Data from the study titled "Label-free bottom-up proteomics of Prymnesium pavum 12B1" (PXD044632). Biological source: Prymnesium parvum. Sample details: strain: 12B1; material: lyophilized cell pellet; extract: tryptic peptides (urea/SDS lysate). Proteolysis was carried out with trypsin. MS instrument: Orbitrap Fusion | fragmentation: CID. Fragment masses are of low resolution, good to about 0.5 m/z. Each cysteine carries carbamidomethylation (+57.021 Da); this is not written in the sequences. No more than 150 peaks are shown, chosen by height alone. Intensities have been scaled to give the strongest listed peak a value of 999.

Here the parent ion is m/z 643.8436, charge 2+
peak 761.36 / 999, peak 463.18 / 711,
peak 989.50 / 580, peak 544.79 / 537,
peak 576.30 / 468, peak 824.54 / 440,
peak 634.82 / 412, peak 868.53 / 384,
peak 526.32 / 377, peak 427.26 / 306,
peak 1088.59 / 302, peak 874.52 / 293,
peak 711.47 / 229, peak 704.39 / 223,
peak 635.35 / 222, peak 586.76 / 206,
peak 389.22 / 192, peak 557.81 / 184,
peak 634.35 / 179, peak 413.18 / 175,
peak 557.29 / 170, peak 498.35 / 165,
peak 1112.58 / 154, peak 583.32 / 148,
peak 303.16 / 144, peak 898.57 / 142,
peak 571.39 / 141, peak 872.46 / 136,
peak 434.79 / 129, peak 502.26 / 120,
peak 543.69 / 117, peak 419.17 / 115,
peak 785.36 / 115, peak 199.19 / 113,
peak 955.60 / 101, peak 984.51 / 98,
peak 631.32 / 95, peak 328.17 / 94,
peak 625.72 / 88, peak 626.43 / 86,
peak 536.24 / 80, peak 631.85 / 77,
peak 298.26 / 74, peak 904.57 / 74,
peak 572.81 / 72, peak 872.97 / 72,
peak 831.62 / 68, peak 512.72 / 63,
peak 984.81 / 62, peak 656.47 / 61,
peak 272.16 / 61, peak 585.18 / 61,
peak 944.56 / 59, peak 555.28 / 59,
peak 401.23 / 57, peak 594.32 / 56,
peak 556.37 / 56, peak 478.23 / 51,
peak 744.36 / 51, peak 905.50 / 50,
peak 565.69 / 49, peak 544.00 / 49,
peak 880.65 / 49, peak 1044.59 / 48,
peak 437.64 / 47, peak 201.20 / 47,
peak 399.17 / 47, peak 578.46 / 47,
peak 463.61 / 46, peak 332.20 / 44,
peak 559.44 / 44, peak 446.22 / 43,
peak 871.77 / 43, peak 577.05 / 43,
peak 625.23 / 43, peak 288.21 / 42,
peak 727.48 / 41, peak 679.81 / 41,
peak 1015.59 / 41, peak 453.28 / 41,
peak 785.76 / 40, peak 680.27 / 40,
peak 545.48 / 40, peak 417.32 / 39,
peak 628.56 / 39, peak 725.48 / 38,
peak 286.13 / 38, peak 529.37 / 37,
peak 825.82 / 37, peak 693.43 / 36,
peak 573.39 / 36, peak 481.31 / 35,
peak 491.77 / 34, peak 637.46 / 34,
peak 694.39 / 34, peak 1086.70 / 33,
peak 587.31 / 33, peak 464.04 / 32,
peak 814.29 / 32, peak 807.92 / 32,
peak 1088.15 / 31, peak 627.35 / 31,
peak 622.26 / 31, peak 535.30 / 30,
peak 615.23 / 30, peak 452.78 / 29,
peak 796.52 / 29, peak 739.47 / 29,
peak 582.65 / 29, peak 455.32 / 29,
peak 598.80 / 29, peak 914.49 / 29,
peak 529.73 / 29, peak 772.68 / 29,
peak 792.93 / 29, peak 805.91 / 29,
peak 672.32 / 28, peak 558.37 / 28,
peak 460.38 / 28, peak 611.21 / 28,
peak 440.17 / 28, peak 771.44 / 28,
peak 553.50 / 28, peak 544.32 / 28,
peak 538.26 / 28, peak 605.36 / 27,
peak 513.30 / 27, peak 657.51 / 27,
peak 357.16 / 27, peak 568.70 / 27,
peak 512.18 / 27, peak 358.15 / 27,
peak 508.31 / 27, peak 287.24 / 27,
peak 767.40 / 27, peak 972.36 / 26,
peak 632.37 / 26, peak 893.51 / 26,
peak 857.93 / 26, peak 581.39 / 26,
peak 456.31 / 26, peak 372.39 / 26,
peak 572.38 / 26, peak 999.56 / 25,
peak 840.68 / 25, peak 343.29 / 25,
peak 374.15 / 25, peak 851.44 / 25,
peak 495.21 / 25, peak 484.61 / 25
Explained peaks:
- b2, 199.19
- y2-NH3, 286.13
- b3, 298.26
- y2, 303.16
- b4, 413.18
- y3-NH3, 446.22
- y3, 463.18
- a5, 498.35
- b5-H2O, 508.31
- b5, 526.32
- y9++, 544.79
- y4, 576.30
- b6, 583.32
- prec-H2O++, 634.82
- b7-H2O, 693.43
- y5, 704.39
- b7, 711.47
- y6-NH3, 744.36
- y6, 761.36
- b8, 824.54
- y7, 874.52
- b9, 984.51
- y8, 989.50
- y9, 1088.59
- b10, 1112.58
Peptide matches: {"VVVDLGQLCQR": "secure"}
Elemental formula: C54H95N17O17S | Calculated mass: 1285.6813 Da | Intensity explained: 48% | Backbone bonds with an ion: 9 of 10 | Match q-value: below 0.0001 | Protein: C2 domain-containing protein (AB1Y20_010503, A0AB34IRB0) | Location: 215-225 | Taxon: Prymnesium parvum | Order taken from the database: none